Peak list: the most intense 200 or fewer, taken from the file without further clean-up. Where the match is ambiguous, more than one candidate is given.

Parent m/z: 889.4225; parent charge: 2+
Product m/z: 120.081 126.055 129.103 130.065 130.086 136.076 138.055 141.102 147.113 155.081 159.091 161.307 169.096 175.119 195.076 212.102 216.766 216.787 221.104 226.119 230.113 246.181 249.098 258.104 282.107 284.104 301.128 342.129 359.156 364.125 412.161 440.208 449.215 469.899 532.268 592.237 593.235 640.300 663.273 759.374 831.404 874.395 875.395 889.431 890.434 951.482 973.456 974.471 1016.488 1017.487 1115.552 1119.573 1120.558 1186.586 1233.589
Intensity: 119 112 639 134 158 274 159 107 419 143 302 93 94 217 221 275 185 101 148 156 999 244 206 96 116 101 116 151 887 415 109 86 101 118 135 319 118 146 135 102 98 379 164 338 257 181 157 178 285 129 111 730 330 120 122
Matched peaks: y1 +R at 175.119, y9 at 831.404, y11 +GQ at 1016.488, y12 +V at 1115.552, y13 +A at 1186.586, b2 +[Gln->pyro-Glu]-QH at 249.098, b3 +D at 364.125, b5 +LD at 592.237, b6 +A at 663.273, a2 at 221.104, internal GPG at 212.102, internal GPA at 226.119, immonium Y at 136.076, b5 iso1 at 593.235, y11 iso1 at 1017.487
Possible sequences: {"[Gln->pyro-Glu]-QHDLDAVGQGGYGPGPAR": 0.90}
Modifications: cyclisation to pyroglutamate on the N-terminus
Chemical formula: C76H112N24O26
Error: +7.0 ppm
From protein: Phospholipase (NFIA_091780, A1DIL1)
Order not shown by the fragments: Q1-H2, L4-D5, G8-Q9, G10-A17

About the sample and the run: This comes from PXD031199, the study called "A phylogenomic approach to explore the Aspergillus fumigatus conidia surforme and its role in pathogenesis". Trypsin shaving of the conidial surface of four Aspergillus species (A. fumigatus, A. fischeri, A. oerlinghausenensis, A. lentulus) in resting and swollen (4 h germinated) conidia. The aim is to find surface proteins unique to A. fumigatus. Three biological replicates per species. Experimental condition: material: conidial surface peptides (trypsin shaving); medium: potato dextrose agar. Digestion protease: trypsin. Source instrument: Q Exactive HF.